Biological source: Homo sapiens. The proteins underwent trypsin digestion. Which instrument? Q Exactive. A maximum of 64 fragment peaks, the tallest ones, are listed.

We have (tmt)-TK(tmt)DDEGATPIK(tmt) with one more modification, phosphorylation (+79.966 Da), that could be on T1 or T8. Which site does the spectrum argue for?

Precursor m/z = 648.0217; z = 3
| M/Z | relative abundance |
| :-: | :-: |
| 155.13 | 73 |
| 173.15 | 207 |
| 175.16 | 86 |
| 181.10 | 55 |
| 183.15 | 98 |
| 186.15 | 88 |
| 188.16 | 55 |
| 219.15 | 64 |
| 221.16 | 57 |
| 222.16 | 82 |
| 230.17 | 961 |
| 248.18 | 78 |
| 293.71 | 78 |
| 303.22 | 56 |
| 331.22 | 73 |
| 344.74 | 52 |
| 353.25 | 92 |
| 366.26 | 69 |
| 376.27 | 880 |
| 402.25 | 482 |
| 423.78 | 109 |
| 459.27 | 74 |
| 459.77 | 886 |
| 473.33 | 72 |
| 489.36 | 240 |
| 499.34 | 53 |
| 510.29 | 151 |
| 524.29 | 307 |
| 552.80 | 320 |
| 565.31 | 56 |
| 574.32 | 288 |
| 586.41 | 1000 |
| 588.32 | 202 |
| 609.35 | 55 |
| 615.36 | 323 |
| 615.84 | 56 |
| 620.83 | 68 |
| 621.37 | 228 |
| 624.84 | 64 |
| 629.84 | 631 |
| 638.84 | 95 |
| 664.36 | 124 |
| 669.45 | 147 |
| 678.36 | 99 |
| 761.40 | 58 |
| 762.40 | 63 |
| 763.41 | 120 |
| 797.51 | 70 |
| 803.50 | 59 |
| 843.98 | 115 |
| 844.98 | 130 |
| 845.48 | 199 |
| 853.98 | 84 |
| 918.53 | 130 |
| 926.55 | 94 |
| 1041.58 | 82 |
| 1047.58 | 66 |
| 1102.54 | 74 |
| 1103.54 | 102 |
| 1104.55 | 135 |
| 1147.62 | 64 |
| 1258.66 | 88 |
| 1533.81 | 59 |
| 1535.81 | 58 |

Ion(s) b3 2+ at 402.25, b4 2+ at 459.77 and b6 2+ at 552.80: match for T8, no match for T1. The modification sits at T8, so the peptide is (tmt)-TK(tmt)DDEGAT(ph)PIK(tmt).

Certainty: confident, 99%
Identified fragments: y3 = 586.41 | cleaved tag = 230.17 | b4 2+ = 459.77 | y1 = 376.27 | b8-H3PO4 2+ = 629.84 | b3 2+ = 402.25 | precursor-H3PO4 3+ = 615.36 | b6 2+ = 552.80 | b5 2+ = 524.29 | y2 = 489.36 | b7 2+ = 588.32 | y4-H3PO4 = 669.45 | b4 = 918.53 | b9-H3PO4 2+ = 678.36 | y7-H3PO4 = 926.55 | b8-H3PO4 = 1258.66 | y8-H3PO4 = 1041.58 | y3 2+ = 293.71 | b1 = 331.22 | y6-H3PO4 = 797.51 | b5 = 1047.58 | b3 = 803.50 | a1 = 303.22 | b2 2+ = 344.74